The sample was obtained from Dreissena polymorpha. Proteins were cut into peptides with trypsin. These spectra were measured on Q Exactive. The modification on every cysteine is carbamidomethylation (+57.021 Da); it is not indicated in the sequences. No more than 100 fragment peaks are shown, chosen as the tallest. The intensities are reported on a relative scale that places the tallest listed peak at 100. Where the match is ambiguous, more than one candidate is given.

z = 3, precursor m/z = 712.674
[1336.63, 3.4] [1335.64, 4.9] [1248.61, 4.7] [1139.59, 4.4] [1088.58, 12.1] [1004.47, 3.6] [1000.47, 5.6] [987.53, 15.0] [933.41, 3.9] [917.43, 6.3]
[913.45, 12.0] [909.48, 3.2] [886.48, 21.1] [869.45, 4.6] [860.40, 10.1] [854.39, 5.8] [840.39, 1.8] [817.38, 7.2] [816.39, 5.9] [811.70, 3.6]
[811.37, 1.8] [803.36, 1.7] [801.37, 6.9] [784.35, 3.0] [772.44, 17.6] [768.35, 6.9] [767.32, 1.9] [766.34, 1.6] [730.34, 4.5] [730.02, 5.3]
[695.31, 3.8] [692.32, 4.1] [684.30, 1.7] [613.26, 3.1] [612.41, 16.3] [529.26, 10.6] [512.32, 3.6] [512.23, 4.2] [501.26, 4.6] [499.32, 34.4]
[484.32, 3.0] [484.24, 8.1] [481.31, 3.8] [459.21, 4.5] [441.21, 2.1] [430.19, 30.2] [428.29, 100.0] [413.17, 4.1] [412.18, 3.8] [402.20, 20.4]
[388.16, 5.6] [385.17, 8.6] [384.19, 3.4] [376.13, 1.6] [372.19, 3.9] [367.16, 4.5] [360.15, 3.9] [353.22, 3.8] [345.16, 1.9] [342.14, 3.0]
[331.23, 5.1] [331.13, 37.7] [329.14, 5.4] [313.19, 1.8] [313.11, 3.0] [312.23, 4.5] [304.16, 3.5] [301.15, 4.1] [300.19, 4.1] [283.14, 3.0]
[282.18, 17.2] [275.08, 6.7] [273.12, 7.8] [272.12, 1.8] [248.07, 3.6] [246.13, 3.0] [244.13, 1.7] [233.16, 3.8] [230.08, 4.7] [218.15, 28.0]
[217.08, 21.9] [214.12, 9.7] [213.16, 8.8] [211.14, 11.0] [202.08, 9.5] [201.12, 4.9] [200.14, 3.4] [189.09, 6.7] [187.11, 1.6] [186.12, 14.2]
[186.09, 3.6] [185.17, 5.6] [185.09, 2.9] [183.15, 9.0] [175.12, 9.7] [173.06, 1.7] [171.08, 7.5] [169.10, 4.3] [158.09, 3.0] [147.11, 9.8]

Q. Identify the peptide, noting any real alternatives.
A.
- TDNVVSNASCTTNCLAPLAK: 99%

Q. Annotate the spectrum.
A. {"y(1)": 147.11, "y(2)": 218.15, "y(3)": 331.23, "y(4)": 428.29, "y(5)": 499.32, "y(6)": 612.41, "y(7)": 772.44, "y(8)": 886.48, "y(9)": 987.53, "y(10)": 1088.58, "y(11)": 1248.61, "y(12)": 1335.64, "b(2)": 217.08, "b(3)": 331.13, "b(4)": 430.19, "b(5)": 529.26, "b(7)": 730.34, "b(8)": 801.37, "y(2)-H2O": 200.14, "y(2)-NH3": 201.12, "y(8)-NH3": 869.45, "b(3)-H2O": 313.11, "b(4)-H2O": 412.18, "b(4)-NH3": 413.17, "b(5)-NH3": 512.23, "b(8)-NH3": 784.35, "a(2)": 189.09, "a(4)": 402.20, "a(5)": 501.26, "int(NA-CO)": 158.09, "int(AP)": 169.10, "int(PL-CO)": 183.15, "int(NA)": 186.09, "int(NV-CO)": 186.12, "int(VS)": 187.11, "int(SN)": 202.08, "int(PL)": 211.14, "int(NV)": 214.12, "int(DN)": 230.08, "int(SC)": 248.07, "int(SNA)": 273.12, "int(NC)": 275.08, "int(LAP)": 282.18, "int(VSN-H2O)": 283.14, "int(VSN)": 301.15, "int(NVV)": 313.19, "int(DNV)": 329.14, "int(CLA)": 345.16, "int(APLA)": 353.22, "int(SNAS)": 360.15, "int(VSNA)": 372.19, "int(TNC)": 376.13, "int(NCL)": 388.16}